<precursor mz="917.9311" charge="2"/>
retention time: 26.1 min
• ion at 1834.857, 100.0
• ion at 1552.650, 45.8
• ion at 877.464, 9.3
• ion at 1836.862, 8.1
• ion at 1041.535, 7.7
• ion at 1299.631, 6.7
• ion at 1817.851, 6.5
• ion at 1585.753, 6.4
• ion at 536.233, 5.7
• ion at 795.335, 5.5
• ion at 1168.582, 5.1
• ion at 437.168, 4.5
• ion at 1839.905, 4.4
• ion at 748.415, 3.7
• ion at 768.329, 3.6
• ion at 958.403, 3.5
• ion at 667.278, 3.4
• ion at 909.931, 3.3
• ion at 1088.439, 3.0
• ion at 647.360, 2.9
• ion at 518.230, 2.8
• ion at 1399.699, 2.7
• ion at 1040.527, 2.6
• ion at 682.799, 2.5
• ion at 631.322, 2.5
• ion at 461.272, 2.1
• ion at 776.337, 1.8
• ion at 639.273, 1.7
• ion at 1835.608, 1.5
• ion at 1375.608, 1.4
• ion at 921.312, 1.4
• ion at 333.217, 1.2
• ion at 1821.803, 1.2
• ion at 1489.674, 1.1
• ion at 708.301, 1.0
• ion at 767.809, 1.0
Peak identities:
- y3+, 333.217
- b4+, 437.168
- y4+, 461.272
- b5-H2O+, 518.230
- b5+, 536.233
- y6+, 647.360
- b6+, 667.278
- y7+, 748.415
- b7+, 795.335
- y8+, 877.464
- b8+, 958.403
- y9+, 1040.527
- y10+, 1168.582
- y11+, 1299.631
- precursor+, 1834.857
Proposed sequence: SYGEVMQYETSVQVSK
Match confidence: 0.99
Also possible: none found
Calculated monoisotopic mass: 1833.8455 Da; Mass error: +1.2 ppm; Backbone bonds with an ion: 9 of 15; Measured neutral mass: 1833.848 Da; Order taken from the database: S1-E4, S11-V12, V14-K16

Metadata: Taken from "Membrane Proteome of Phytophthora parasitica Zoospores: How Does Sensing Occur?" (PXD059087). The analysed material came from Phytophthora nicotianae. Experimental condition: material: zoospore cell body membrane fraction; time: zoospore stage; medium: V8 liquid medium, then 2% water agar for 7 days, zoospores released in water; extract: membrane-enriched (Mem-PER), SDS-PAGE gel band in-gel tryptic digest. Proteins were digested with trypsin. MS instrument: timsTOF Pro.